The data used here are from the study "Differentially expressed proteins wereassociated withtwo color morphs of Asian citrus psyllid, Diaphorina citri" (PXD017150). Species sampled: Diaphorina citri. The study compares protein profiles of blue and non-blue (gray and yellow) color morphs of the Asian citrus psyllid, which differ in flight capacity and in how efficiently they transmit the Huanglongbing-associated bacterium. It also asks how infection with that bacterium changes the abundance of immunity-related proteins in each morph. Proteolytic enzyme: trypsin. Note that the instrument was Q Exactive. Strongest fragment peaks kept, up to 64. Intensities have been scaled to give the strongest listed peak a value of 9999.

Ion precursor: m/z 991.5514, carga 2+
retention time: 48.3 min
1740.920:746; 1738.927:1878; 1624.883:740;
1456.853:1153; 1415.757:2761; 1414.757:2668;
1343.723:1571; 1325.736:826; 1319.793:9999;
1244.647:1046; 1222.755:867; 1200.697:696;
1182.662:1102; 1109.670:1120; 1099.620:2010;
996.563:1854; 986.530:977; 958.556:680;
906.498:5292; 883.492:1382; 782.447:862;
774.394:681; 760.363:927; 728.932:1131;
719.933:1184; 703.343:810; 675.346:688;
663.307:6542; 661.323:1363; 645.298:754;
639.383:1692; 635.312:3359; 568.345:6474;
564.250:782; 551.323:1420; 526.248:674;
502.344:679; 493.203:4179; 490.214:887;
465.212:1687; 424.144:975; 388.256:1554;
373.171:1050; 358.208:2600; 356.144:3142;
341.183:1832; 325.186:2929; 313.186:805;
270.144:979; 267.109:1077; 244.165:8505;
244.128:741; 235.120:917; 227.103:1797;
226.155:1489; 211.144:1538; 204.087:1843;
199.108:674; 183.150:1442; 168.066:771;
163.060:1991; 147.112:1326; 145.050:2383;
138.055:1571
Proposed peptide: VAPEEHPILLTE[+14.0157]APLNPK - fairly high
Modifications: methylation on E12; Chemical formula: C91H148N22O27; Precursor mass error: -0.1 ppm; Source protein: Actin, muscle isoform X1 (LOC103506086, A0A1S3CVP9); Location: 97-114; Organism: Diaphorina citri; Residues whose order the peaks leave open: V1-A2, P3-E5, P14-L15
Matched peaks:
147.112,y1
183.150,internal PI-CO
199.108,internal PE-CO
211.144,internal PI
226.155,y2-H2O
227.103,internal PE
235.120,internal HP
244.165,y2
267.109,internal EH
325.186,internal PLN
341.183,y3-NH3
356.144,internal PEE
358.208,y3
493.203,internal PEEH
526.248,b5
551.323,y5-NH3
568.345,y5
635.312,a6
639.383,y6
645.298,b6-H2O
663.307,b6
703.343,internal PEEHPI
719.933,y13-H2O 2+
728.932,y13 2+
760.363,b7
782.447,y7
883.492,y8
906.498,y16 2+
986.530,b9
996.563,y9
1099.620,b10
1109.670,y10
1182.662,b11-H2O
1222.755,y11
1319.793,y12
1343.723,b12
1414.757,b13
1415.757,b13 isotope
1456.853,y13
1624.883,b15
1738.927,b16